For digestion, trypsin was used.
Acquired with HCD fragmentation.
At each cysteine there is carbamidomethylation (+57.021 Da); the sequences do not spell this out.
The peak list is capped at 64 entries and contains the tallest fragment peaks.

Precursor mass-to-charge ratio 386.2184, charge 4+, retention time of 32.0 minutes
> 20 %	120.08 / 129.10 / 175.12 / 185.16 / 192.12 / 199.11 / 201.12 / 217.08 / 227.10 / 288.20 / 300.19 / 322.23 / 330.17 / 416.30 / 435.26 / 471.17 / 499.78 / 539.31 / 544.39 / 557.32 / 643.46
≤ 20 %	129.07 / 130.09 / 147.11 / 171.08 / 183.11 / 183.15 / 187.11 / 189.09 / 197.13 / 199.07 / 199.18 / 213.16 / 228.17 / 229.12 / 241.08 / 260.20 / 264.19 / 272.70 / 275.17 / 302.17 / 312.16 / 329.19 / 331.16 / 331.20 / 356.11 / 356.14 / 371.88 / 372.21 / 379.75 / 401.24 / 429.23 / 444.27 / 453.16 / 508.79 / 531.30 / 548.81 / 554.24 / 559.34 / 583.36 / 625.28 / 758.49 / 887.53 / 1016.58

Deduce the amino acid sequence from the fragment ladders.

The precursor has m/z 386.2184 and charge 4+, which gives a neutral mass of 1540.844 Da.

Reading from the C-terminal end, the y series starts at water plus a proton (19.018):
y1 175.12: +156.10 = R
y2 288.20: +113.08 = L/I
y3 416.30: +128.10 = K
y4 544.39: +128.09 = K
y5 643.46: +99.07 = V
y6 758.49: +115.03 = D
y7 887.53: +129.04 = E
y8 1016.58: +129.05 = E
Between the last y ion and the whole peptide (MH+): 525.27 = an open gap

From the N-terminus, the b series, with one proton (1.007) as its origin:
b2 217.08: +216.07 = a gap consistent with D + T, or E + S
b3 330.17: +113.09 = L/I
b4 429.23: +99.06 = V

Between the cleavages of b 429.23 and y 1016.58, by the precursor mass: 97.05 = P

Combined: {216.07}LVPEEDVKKLR. These steps give only the mass of each gap. Leu and Ile weigh the same, so both are written L.

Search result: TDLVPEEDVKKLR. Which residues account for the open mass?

- TD: calculated 216.075, observed 216.07
Whole peptide: calculated 1540.846 Da, measured 1540.844.

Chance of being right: 99%
Assignments:
175.12 y1+
185.16 LV-CO internal
189.09 a2+
197.13 VP internal
199.07 b2-H2O+
199.11 PE-CO internal
201.12 DL-CO internal
213.16 LV internal
217.08 b2+
227.10 PE internal
228.17 VK internal
229.12 DL internal
264.19 y4-NH3++
272.70 y4++
288.20 y2+
302.17 a3+
312.16 b3-H2O+
322.23 y5++
330.17 b3+
371.88 y9+++
372.21 y9+++ 13C
379.75 y6++
401.24 a4+
416.30 y3+
429.23 b4+
435.26 y7-H2O++
444.27 y7++
471.17 PEED internal
499.78 y8-H2O++
508.79 y8++
544.39 y4+
557.32 y9++
643.46 y5+
758.49 y6+
887.53 y7+
1016.58 y8+